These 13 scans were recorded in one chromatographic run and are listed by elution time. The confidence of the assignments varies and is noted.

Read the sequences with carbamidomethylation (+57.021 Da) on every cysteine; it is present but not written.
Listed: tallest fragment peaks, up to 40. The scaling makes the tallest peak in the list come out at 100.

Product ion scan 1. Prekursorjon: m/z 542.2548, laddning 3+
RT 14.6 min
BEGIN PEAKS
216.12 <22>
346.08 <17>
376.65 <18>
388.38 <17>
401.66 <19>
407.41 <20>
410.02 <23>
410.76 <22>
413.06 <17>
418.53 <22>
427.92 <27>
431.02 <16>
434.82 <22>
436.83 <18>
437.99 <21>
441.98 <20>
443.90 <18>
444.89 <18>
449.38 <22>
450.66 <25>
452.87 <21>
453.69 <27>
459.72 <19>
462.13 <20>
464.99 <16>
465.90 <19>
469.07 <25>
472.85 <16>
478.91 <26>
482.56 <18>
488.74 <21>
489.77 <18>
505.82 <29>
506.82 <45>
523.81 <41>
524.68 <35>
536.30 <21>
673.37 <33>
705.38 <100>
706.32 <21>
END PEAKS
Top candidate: unassigned

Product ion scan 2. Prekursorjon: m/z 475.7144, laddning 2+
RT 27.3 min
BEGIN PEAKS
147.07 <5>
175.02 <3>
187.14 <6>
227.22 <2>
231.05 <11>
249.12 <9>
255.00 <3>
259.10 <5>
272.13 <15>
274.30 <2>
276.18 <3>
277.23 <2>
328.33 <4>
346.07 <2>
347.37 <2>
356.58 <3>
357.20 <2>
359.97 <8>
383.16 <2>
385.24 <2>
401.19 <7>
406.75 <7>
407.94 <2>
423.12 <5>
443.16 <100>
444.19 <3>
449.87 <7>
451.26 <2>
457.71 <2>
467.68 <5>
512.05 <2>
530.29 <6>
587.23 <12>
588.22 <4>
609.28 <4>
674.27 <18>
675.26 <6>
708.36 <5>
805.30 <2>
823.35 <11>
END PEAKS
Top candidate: EFSGEEPR
Confidence: 0.98
Precursor mass error: +0.1 ppm | Bond coverage: 6 of 7 | From protein: Copper amine oxidase domain protein (HMPREF0389_00784, D6GQ09) | Protein positions: 103-110
Assigned peaks:
ion	m/z
y1	175.02
y2	272.13
y3	401.19
y4	530.29
y5	587.23
y6	674.27
y3-H2O	383.16
b2-H2O	259.10
b3-H2O	346.07
a2	249.12
y5+i	588.22
y6+i	675.26

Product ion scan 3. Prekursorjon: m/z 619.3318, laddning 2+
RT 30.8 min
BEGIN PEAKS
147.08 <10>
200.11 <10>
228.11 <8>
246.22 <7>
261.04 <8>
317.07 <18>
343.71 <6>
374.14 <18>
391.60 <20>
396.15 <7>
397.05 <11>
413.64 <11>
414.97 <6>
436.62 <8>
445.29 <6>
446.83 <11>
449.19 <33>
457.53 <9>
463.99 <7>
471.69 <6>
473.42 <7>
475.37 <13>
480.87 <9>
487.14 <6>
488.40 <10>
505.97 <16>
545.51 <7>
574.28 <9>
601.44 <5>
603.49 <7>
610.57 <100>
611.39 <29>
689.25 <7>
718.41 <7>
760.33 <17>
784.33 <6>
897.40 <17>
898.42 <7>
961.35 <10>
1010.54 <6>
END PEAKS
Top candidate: QVLHADAENIK
Confidence: 0.95
Precursor mass error: +2.3 ppm | Bond coverage: 7 of 10 | From protein: SIS domain protein (HMPREF0389_00757, D6GPY3) | Protein positions: 108-118
Assigned peaks:
ion	m/z
y1	147.08
y3	374.14
y5	574.28
y6	689.25
y7	760.33
y8	897.40
y8^2	449.19
y9	1010.54
y9^2	505.97
b2	228.11
b7-NH3	718.41
b9-NH3	961.35
a2	200.11
precursor-H2O^2	610.57
y8+i	898.42

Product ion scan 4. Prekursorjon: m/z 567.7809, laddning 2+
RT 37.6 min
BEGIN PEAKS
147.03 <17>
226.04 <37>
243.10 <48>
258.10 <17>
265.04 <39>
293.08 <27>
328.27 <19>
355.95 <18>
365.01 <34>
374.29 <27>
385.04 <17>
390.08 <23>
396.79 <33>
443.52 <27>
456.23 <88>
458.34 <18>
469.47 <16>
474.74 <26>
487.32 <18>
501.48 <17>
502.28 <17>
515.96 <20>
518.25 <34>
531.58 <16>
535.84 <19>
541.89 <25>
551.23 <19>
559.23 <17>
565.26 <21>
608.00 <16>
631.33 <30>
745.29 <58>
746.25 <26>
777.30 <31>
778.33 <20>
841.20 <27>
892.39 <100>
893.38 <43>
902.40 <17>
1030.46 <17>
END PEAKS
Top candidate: NQFNLDQQK
Confidence: 0.95
Precursor mass error: +0.6 ppm | Bond coverage: 5 of 8 | From protein: Endonuclease GajA/Old nuclease/RecF-like AAA domain-containing protein (HMPREF0389_01439, D6GTK1) | Protein positions: 131-139
Assigned peaks:
ion	m/z
y1	147.03
y4	518.25
y5	631.33
y6	745.29
y7	892.39
b2	243.10
b3	390.08
y2-NH3	258.10
b2-NH3	226.04
y6+i	746.25
y7+i	893.38

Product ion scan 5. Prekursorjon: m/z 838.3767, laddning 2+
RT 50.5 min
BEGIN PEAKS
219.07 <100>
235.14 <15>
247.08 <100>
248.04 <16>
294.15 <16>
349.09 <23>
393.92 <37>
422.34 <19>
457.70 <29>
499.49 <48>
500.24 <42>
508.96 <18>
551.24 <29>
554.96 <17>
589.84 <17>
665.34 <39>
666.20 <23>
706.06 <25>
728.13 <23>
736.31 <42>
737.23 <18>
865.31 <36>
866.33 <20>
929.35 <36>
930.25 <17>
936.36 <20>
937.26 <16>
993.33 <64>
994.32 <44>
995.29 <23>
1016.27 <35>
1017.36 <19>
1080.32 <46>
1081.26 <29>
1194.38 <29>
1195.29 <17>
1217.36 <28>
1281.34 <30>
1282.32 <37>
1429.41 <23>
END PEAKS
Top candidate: none found

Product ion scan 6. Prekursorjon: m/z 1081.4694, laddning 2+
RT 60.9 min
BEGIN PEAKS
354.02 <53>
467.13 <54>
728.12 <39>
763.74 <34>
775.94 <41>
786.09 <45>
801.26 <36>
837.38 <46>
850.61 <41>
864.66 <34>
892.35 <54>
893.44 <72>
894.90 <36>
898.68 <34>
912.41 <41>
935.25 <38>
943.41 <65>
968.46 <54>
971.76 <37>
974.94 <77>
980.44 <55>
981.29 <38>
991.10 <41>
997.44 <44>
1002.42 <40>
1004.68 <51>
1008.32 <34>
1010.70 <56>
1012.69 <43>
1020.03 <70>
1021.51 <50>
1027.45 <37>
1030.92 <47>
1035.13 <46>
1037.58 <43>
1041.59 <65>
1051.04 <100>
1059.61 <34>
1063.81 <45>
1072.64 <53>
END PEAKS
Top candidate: none found

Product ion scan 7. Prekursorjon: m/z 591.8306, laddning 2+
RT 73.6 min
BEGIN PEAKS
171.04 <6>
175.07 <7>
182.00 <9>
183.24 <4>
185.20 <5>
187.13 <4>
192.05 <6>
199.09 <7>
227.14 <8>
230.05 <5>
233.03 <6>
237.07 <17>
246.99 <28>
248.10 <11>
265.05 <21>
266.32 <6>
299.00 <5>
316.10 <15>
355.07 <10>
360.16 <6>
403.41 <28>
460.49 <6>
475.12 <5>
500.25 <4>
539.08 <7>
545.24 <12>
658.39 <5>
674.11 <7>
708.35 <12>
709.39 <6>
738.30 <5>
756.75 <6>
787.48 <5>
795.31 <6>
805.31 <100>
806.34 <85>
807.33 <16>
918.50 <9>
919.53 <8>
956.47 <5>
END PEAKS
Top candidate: YTIPYGSILR
Confidence: 0.90
Precursor mass error: +1.8 ppm | Bond coverage: 5 of 9 | From protein: DNA-directed RNA polymerase subunit beta' (rpoC, D6GQ34) | Protein positions: 975-984
Assigned peaks:
ion	m/z
y1	175.07
y5	545.24
y6	708.35
y6^2	355.07
y7	805.31
y7^2	403.41
y8	918.50
b2	265.05
b4	475.12
y7-H2O	787.48
b2-H2O	246.99
b3-H2O	360.16
a2	237.07
y6+i	709.39

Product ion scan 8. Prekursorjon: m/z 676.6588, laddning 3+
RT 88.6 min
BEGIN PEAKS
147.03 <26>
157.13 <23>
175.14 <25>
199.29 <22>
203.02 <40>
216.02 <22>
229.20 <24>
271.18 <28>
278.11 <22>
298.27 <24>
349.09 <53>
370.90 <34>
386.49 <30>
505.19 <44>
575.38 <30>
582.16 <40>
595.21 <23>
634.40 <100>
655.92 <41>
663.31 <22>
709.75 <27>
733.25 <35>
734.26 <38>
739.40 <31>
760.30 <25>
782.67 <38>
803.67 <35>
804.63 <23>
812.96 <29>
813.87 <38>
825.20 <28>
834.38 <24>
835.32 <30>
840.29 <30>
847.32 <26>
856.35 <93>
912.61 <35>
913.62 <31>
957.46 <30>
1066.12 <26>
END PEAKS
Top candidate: unidentified

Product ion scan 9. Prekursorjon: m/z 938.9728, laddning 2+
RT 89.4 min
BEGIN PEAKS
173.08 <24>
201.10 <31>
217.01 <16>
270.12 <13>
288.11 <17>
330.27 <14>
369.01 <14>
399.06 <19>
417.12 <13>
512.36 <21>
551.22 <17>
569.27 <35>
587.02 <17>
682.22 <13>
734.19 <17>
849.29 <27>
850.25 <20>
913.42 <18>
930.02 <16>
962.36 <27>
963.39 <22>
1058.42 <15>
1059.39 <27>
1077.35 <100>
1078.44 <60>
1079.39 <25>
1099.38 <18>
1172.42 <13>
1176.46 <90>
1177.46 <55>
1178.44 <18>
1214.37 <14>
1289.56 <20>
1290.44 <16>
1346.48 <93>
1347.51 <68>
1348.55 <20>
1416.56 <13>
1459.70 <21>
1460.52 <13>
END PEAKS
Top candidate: no confident match

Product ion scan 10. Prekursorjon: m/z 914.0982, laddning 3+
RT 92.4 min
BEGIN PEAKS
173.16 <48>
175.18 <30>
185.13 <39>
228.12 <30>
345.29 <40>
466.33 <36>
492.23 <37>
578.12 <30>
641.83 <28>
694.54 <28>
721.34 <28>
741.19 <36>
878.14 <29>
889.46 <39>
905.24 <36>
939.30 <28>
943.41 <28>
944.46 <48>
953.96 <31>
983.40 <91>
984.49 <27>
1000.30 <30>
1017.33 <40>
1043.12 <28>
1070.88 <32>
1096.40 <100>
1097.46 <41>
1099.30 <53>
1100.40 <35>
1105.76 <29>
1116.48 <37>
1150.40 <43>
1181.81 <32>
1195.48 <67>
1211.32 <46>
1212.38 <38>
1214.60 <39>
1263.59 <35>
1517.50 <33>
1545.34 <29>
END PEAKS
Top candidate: not identified

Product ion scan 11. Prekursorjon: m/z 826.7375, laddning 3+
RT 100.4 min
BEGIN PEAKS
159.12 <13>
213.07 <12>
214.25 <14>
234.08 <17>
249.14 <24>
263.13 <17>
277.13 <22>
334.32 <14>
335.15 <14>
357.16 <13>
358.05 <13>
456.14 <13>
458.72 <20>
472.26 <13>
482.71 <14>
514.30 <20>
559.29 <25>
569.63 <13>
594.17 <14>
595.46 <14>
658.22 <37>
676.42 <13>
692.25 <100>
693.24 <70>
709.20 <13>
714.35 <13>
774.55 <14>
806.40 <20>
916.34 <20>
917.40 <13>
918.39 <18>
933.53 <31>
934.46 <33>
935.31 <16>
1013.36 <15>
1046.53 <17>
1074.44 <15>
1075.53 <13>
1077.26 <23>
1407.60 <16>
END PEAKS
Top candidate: no peptide assigned

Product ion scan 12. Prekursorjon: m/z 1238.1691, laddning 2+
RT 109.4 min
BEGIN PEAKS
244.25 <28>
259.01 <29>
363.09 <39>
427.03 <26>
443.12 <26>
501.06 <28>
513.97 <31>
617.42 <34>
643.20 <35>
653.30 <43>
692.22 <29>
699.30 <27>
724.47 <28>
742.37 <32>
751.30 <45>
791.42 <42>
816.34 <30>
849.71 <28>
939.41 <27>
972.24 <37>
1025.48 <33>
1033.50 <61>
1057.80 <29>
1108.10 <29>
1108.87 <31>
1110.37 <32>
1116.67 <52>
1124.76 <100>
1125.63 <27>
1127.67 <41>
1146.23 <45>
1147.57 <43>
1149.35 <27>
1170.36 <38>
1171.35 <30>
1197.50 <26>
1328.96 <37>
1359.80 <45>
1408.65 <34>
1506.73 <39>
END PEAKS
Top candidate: unassigned

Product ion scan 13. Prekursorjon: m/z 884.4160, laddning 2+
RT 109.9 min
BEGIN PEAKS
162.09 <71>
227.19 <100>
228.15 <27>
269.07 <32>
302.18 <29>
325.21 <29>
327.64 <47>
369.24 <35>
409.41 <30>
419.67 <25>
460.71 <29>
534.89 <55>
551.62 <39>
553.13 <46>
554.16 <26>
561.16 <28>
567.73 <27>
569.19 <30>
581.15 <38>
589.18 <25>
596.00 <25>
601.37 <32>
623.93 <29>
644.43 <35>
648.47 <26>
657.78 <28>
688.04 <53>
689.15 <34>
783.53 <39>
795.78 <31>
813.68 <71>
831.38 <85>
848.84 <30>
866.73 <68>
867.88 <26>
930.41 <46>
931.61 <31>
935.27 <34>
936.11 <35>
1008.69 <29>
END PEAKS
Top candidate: no peptide assigned

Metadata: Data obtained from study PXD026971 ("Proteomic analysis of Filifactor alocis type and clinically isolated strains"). Derived from Filifactor alocis. Proteins were subjected to digestion with trypsin. Spectra were recorded on Orbitrap Fusion using HCD fragmentation. Fragments were measured at unit resolution, so match them within 0.5 m/z.